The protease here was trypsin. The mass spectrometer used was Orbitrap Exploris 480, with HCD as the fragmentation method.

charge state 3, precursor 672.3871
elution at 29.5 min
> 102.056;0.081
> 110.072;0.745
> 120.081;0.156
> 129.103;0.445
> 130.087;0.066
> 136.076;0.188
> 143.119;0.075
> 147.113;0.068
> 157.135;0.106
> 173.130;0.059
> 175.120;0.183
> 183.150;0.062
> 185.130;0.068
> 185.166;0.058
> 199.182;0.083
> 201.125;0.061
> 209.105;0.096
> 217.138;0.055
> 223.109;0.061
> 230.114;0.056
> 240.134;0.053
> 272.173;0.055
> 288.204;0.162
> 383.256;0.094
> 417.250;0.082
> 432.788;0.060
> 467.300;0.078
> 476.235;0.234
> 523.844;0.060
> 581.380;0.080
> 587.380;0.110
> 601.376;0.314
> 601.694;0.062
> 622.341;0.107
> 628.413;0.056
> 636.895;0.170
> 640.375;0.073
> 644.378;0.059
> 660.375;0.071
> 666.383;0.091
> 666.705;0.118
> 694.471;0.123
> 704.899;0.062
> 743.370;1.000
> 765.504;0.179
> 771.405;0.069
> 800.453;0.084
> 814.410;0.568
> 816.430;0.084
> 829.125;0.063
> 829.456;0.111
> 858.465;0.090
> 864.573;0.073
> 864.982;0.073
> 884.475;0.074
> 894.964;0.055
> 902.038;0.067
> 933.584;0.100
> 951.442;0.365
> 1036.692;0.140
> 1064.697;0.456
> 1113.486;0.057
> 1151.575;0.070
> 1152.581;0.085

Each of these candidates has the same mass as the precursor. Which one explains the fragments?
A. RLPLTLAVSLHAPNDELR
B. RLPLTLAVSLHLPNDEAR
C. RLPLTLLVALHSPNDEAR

Option A, RLPLTLAVSLHAPNDELR.

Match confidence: high, 99%
Peak identities:
102.056,Imm-E
110.072,Imm-H
157.135,int(LA-CO)
173.130,int(SL-CO)
175.120,y1
185.130,int(LA)
201.125,int(SL)
209.105,int(HA)
288.204,y2
383.256,b7++
417.250,y3
432.788,b8++
467.300,b9-H2O++
476.235,y8++
523.844,b10-H2O++
581.380,b5
601.376,b11++
636.895,b12++
666.383,precursor-H2O+++
666.705,precursor-NH3+++
694.471,b6
743.370,y6
765.504,b7
814.410,y7
816.430,y15-NH3++
864.573,b8
864.982,y16-NH3++
933.584,b9-H2O
1036.692,a10
1064.697,b10
1151.575,y10
1152.581,y10 M+1